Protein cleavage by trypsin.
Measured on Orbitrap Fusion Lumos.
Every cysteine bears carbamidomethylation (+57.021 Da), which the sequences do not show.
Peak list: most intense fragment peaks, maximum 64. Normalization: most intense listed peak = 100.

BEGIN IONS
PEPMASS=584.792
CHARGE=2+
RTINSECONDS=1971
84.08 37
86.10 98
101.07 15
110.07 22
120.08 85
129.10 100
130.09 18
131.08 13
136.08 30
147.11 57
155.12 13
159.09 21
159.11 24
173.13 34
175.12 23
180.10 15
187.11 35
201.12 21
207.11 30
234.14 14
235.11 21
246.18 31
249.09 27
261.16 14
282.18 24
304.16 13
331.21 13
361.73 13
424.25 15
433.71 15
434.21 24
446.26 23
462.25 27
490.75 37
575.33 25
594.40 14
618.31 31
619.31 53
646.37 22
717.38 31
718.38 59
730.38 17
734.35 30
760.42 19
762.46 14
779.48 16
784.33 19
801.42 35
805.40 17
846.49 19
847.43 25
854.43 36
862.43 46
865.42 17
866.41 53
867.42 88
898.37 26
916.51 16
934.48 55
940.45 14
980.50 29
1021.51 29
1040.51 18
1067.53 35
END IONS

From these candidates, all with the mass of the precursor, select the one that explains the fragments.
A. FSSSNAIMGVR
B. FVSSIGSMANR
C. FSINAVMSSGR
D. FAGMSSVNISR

FSSSNAIMGVR, listed as A. Matches (b and y ions) = 9 for A, 2 for B, 4 for C and 2 for D.

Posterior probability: 99%
Peak annotations:
ion	m/z
y1+	175.12
y3+	331.21
y4+	462.25
y5+	575.33
y6+	646.37
y7+	760.42
y9+	934.48
y10+	1021.51
b2+	235.11
a2+	207.11
immonium L/I	86.10
immonium F	120.08